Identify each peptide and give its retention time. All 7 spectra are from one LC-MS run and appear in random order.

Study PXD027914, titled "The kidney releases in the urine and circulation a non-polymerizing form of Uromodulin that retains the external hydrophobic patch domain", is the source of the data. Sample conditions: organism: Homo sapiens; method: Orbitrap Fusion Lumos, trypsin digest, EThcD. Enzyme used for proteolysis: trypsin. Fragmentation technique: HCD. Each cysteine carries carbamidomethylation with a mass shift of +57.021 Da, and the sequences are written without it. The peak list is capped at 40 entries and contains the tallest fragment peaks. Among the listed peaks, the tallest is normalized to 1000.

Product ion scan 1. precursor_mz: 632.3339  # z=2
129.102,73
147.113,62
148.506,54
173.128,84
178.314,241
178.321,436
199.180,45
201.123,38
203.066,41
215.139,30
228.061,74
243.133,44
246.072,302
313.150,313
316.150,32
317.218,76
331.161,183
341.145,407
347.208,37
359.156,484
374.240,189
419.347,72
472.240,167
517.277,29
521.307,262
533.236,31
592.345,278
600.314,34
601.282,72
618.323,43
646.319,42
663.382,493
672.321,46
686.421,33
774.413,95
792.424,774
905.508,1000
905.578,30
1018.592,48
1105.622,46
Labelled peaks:
147.113	y1
317.218	y3
374.240	y4
521.307	y5
592.345	y6
663.382	y7
792.424	y8
905.508	y9
1018.592	y10
1105.622	y11
246.072	b2
359.156	b3
472.240	b4
601.282	b5
672.321	b6
129.102	y1-H2O
774.413	y8-H2O
228.061	b2-H2O
341.145	b3-H2O
331.161	a3
173.128	SI-CO internal
201.123	SI internal
215.139	LE-CO internal
243.133	LE internal
Match: (carb)-DSILEAAFGGIK
ID confidence: 0.85
Alternative assignments: none found
Elution time: 160.5 minutes

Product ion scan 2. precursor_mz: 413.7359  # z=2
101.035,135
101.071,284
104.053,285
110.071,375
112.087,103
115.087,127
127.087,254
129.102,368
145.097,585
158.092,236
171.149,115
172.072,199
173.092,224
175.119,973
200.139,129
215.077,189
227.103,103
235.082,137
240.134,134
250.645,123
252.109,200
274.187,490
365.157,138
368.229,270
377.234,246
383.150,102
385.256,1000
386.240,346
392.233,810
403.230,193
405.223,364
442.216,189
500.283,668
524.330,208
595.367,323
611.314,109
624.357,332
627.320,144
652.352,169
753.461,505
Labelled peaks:
175.119	y1
385.256	y3
101.035	b1
215.077	b2
442.216	b4
652.352	b6
158.092	y1-NH3
368.229	y3-NH3
524.330	y4-NH3
595.367	y5-NH3
624.357	a6
405.223	parent-NH3++
112.087	R-NH3 immonium
Match: (carb)-GNARPIR
ID confidence: 0.85
Alternative assignments: none found
Elution time: 7.9 minutes

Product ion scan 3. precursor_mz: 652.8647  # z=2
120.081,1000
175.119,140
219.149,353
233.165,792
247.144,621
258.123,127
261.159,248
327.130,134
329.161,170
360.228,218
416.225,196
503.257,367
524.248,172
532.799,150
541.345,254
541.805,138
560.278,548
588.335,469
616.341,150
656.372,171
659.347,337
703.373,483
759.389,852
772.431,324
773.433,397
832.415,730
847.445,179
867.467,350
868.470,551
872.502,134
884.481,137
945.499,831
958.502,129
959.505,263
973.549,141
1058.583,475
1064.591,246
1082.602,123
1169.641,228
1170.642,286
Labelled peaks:
175.119	y1
416.225	y4
503.257	y5
616.341	y6
703.373	y7
832.415	y8
945.499	y9
1058.583	y10
247.144	b2
360.228	b3
219.149	a2
233.165	FI-CO internal
261.159	FI internal
120.081	F immonium
Match: VFILESLSGPSR
ID confidence: 0.99
Alternative assignments: none found
Elution time: 98.3 minutes

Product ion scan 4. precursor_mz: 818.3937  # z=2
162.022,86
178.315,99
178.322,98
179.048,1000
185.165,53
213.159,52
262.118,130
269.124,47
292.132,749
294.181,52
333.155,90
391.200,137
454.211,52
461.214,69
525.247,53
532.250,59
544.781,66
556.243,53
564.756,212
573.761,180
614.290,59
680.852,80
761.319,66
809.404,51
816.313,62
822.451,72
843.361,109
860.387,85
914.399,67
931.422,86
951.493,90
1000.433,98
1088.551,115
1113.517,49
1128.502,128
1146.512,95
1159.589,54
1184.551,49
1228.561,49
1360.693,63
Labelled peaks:
179.048	y1
292.132	y2
391.200	y3
262.118	b2
333.155	b3
461.214	b4
532.250	b5
761.319	b7
860.387	b8
931.422	b9
1146.512	b11
843.361	b8-NH3
914.399	b9-NH3
1128.502	b11-H2O
1228.561	b12-NH3
185.165	VL-CO internal
213.159	VL internal
Match: FNAQANDVANTVVLC
ID confidence: 0.99
Alternative assignments: none found
Elution time: 99.8 minutes

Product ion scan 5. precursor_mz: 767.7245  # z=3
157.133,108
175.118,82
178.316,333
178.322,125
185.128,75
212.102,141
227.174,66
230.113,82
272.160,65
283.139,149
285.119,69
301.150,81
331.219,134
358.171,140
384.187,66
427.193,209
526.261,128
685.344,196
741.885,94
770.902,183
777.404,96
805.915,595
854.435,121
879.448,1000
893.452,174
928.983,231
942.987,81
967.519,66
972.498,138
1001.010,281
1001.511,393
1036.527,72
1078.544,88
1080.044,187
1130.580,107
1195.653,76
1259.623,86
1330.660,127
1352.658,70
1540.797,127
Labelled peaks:
175.118	y1
331.219	y2
685.344	y12++
741.885	y13++
777.404	y14++
805.915	y15++
879.448	y16++
928.983	y17++
972.498	y18++
1001.010	y19++
1036.527	y20++
1080.044	y21++
230.113	b2
301.150	b3
358.171	b4
1352.658	y12-NH3
212.102	b2-H2O
283.139	b3-H2O
427.193	b5-H2O
526.261	b6-H2O
157.133	AL-CO internal
185.128	AL internal
1001.511	y19++ isotope
Match: (carb)-VSAGSVFGALPLNVGEQADDRR
ID confidence: 0.90
Alternative assignments: none found
Elution time: 140.4 minutes

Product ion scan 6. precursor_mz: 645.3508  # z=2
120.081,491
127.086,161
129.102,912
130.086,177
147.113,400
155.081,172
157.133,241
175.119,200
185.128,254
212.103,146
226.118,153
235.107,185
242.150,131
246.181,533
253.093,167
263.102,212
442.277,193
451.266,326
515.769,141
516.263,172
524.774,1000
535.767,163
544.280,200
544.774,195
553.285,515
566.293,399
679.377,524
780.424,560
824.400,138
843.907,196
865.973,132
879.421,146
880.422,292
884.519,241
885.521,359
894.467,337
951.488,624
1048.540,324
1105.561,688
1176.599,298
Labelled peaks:
175.119	y1
451.266	y3
566.293	y4
679.377	y5
780.424	y6
894.467	y7
951.488	y8
1048.540	y9
524.774	y9++
1105.561	y10
553.285	y10++
1176.599	y11
185.128	b2
242.150	b3
515.769	y9-H2O++
516.263	y9-NH3++
544.280	y10-H2O++
544.774	y10-NH3++
157.133	a2
127.086	GP-CO internal
155.081	GP internal
212.103	GPG internal
226.118	AGP internal
Match: IAGPGNTIDYIR
ID confidence: 0.90
Alternative assignments: none found
Elution time: 65.8 minutes

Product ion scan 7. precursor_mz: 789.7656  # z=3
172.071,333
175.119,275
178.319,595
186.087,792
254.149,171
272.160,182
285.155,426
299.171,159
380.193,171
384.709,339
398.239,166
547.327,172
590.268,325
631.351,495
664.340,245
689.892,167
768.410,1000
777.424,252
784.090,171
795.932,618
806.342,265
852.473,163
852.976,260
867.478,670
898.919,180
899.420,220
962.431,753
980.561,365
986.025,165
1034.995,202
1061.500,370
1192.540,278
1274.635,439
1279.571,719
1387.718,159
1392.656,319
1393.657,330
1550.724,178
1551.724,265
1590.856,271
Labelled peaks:
175.119	y1
631.351	y6
768.410	y7
384.709	y7++
867.478	y8
980.561	y9
547.327	y10++
689.892	y13++
1590.856	y15
795.932	y15++
852.473	y16++
172.071	b1
285.155	b2
398.239	b3
664.340	b5
777.424	b6
1274.635	b11
1387.718	b12
784.090	parent-NH3+++
186.087	NA internal
254.149	GIT-H2O internal
272.160	GIT internal
380.193	IEH internal
852.976	y16++ isotope
Match: (carb)-QLIEHLPDGLDILVHNAGITR
ID confidence: 0.90
Alternative assignments: none found
Elution time: 155.9 minutes